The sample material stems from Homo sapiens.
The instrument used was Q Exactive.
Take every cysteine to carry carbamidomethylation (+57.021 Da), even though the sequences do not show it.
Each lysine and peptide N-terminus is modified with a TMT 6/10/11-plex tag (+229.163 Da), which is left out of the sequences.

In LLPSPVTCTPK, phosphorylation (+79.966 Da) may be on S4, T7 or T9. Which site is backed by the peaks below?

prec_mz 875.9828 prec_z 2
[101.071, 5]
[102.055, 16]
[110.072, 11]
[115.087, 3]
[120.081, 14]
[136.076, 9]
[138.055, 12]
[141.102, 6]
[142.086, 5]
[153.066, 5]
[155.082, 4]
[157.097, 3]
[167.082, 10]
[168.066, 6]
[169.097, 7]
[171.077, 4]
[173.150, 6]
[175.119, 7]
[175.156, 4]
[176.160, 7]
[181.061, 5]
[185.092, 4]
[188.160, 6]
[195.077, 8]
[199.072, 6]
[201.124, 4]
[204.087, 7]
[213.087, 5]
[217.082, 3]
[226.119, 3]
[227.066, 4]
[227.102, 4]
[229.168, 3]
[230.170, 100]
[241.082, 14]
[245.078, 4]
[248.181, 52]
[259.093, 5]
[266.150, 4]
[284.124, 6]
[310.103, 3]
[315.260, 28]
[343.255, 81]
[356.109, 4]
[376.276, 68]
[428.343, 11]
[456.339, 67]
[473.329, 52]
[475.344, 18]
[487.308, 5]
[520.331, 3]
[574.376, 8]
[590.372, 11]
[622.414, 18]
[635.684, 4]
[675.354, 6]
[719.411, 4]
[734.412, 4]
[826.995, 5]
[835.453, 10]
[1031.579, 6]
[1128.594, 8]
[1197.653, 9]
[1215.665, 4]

The modified site is S4, giving LLPS(ph)PVTCTPK. Putting the modification on S4 matches y5 at 835.453 and y7 at 1031.579; putting it on T7 does not. The modification must be on S4, not on T9, to fit y3 at 574.376, y5 at 835.453 and y7 at 1031.579.

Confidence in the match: 99%
Peak annotations:
internal VT: 201.124
intact tag: 230.170
a1: 315.260
b1: 343.255
y1: 376.276
a2: 428.343
b2: 456.339
y2: 473.329
y3: 574.376
b4-H3PO4: 622.414
y4: 734.412
precursor-H3PO4++: 826.995
y5: 835.453
y7: 1031.579
y9-H3PO4: 1197.653